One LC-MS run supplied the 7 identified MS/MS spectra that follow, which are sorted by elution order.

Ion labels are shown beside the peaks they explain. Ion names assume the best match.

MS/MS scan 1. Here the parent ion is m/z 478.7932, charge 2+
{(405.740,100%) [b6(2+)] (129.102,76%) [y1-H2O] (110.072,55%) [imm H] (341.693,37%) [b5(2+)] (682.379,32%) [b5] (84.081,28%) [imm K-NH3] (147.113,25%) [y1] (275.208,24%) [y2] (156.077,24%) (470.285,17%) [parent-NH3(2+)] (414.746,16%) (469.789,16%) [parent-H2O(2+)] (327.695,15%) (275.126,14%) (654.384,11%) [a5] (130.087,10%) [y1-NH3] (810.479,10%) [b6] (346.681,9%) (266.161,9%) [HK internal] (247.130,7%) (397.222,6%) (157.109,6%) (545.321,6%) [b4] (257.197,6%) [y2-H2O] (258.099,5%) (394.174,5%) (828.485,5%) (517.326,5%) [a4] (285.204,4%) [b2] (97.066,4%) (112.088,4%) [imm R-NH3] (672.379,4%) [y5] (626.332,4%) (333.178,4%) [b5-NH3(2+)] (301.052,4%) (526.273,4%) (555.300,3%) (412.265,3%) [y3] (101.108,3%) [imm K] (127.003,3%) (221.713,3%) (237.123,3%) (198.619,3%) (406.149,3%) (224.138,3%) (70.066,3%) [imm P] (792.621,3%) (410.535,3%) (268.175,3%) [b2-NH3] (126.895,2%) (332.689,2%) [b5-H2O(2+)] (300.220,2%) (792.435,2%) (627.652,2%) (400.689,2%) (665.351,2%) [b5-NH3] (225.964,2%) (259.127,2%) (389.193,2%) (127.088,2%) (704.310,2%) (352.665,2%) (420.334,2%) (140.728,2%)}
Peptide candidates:
  RKPYHKK (confidence 90%)
Modifications: none
Mass error: +0.3 ppm
Intensity explained: 73%
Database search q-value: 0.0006
Neutral mass: 955.572 Da

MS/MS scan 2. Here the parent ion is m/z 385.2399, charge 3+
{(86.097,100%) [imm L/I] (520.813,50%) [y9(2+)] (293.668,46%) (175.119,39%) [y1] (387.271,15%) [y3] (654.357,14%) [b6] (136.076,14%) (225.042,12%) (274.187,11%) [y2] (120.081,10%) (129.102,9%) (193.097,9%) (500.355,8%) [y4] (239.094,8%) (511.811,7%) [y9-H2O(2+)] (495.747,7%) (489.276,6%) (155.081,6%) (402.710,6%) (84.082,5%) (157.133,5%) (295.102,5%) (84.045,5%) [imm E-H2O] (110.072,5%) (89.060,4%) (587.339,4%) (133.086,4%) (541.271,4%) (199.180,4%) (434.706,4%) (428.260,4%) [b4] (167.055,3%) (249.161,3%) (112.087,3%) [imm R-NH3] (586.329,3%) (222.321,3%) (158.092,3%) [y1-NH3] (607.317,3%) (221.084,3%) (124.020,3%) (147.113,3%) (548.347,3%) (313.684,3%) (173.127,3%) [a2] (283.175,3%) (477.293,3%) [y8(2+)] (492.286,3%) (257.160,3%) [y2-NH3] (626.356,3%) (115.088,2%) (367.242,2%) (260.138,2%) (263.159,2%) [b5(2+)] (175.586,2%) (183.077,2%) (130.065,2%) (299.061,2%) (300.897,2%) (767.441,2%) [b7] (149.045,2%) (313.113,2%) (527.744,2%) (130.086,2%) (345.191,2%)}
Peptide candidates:
  ISRAPEILVR (confidence 99%)
Modifications: none
Mass error: -0.0 ppm
Intensity explained: 53%
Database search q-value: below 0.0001
Neutral mass: 1152.698 Da

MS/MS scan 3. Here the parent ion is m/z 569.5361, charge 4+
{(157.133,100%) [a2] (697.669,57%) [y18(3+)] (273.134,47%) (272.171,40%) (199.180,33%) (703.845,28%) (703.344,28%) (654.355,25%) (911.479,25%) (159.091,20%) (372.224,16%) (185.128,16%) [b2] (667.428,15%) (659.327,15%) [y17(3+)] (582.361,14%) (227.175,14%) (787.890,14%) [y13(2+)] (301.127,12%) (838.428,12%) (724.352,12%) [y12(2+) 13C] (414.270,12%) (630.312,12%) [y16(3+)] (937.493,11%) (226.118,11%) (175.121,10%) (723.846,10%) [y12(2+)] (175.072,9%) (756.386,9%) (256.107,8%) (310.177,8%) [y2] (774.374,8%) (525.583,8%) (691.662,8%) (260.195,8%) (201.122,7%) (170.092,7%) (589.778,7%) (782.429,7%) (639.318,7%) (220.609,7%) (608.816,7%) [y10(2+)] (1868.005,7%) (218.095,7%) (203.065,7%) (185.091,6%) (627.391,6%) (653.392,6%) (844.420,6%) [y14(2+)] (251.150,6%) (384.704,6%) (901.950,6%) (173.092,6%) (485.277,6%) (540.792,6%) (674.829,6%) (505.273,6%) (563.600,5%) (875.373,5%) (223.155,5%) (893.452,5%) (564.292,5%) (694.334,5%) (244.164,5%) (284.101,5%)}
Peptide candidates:
  AIDSSNLKDDYSTAQRVTYK (confidence 90%)
Modifications: none
Mass error: +1.1 ppm
Intensity explained: 30%
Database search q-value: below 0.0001
Neutral mass: 2274.115 Da
Likely co-fragmented peptide: IIEEAPAPGIK [z=2] - b2 227.175, y2 260.195, y4 414.270, y6 582.361, y7 653.392, y9 911.479

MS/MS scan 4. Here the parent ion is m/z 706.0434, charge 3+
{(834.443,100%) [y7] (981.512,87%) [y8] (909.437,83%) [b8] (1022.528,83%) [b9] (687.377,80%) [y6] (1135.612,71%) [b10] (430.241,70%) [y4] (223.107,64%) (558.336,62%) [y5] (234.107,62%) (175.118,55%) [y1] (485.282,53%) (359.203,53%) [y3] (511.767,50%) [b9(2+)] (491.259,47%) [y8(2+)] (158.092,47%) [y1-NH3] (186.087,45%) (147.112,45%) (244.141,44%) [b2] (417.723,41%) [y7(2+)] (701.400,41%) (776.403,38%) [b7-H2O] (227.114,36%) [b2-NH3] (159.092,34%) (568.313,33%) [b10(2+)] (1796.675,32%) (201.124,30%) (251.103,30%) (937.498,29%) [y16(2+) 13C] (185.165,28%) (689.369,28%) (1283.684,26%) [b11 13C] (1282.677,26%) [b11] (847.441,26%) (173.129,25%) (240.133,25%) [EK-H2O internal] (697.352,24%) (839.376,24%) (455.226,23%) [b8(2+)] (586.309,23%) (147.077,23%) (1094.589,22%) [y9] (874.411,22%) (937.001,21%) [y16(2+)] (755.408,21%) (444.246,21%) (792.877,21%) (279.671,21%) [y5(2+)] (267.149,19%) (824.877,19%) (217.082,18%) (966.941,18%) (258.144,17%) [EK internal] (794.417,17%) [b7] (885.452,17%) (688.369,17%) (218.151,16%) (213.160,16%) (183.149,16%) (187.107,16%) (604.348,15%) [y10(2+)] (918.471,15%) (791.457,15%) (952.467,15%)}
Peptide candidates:
  SRPPLQDDLLFFEKAPSR (confidence 99%)
Modifications: none
Mass error: -1.4 ppm
Intensity explained: 59%
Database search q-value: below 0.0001
Neutral mass: 2115.108 Da

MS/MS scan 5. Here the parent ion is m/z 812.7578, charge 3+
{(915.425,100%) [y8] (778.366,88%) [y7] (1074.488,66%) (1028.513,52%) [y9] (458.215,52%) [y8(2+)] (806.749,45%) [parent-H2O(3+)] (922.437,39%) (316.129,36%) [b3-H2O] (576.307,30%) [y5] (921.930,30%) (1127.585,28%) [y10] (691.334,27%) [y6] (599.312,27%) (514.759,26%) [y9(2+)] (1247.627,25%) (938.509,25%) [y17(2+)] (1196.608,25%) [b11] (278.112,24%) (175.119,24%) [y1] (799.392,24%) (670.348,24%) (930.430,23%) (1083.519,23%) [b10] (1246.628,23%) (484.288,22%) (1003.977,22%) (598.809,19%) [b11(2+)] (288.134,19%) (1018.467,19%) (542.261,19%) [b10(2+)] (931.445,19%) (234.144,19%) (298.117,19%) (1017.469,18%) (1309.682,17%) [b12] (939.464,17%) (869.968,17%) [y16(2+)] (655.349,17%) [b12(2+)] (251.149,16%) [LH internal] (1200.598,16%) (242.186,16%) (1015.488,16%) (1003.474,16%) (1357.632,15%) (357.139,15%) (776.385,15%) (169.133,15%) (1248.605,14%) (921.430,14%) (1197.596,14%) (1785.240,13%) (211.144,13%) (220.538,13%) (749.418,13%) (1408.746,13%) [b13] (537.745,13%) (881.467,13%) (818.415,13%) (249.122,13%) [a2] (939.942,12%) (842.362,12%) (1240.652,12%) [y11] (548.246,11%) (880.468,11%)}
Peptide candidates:
  EFGNLHNTVALLVLHSDVSSQR (confidence 99%)
Modifications: none
Mass error: -1.7 ppm
Intensity explained: 48%
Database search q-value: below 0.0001
Neutral mass: 2435.252 Da
Likely co-fragmented peptide: EWIKPIMFSGGIGSMEADHISK [z=3] - y2 234.144, y4 484.288, y5 599.312, y6 670.348, y7 799.392, y8 930.430, y9 1017.469, y10 1074.488, b11 1246.628

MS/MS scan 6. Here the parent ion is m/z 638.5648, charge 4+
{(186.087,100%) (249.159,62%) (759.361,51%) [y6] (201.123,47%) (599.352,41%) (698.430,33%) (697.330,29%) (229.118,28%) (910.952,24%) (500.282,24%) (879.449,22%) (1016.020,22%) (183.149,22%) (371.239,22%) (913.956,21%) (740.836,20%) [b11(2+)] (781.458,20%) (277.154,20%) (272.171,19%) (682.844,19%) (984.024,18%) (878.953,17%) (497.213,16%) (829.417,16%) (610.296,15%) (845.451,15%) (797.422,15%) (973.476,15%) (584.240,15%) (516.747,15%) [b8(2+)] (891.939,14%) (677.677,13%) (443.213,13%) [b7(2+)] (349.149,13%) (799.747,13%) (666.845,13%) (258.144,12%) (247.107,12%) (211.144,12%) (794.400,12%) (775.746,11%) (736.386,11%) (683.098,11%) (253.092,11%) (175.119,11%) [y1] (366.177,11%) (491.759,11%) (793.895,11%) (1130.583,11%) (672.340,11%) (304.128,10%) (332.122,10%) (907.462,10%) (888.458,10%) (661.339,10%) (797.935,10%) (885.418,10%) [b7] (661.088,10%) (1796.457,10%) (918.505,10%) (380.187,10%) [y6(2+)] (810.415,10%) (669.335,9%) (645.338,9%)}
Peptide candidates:
  HSREFLDFFWDIAKPEQETR (confidence 90%)
Modifications: none
Mass error: +0.4 ppm
Intensity explained: 11%
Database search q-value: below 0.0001
Neutral mass: 2550.230 Da

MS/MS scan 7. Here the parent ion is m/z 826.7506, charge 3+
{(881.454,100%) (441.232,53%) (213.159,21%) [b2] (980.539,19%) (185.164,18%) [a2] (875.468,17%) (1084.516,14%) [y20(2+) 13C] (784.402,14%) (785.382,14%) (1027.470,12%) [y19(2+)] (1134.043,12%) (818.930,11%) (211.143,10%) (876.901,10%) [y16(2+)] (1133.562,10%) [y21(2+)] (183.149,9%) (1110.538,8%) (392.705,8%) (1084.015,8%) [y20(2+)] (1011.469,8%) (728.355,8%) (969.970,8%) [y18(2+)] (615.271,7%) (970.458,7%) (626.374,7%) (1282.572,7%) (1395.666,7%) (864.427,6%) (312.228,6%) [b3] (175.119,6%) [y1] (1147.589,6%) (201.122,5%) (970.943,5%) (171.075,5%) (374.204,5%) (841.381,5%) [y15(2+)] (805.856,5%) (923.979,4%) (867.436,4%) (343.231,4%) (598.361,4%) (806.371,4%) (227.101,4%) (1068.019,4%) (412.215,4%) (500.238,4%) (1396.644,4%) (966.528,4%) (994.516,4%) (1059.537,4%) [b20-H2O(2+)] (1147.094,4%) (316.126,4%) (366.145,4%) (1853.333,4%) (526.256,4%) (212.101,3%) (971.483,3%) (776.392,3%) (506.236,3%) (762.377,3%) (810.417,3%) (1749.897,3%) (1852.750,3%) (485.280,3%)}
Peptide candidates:
  LVVIDSVAAPFRCEFDSQASAPR (confidence 90%)
Modifications: none
Mass error: -3.0 ppm
Intensity explained: 21%
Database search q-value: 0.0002
Neutral mass: 2477.230 Da
Likely co-fragmented peptide: REVDDLGPEVGDIKIIPLYSTLPPQQQQR [z=4] - b5 615.271, b6 728.355, y6 784.402, b7 785.382, y7 881.454, b9 1011.469, b10 1110.538, b13 1395.666

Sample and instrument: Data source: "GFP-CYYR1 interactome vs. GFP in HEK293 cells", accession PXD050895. The sample was taken from Homo sapiens. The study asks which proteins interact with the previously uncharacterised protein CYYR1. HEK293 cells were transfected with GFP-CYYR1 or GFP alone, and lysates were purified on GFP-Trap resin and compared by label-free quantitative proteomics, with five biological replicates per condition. Sample details: strain: HEK293; material: cell lysate; extract: GFP-Trap affinity pull-down. Peptides were generated by digestion with trypsin. Mass spectrometer Q Exactive HF-X, fragmentation HCD.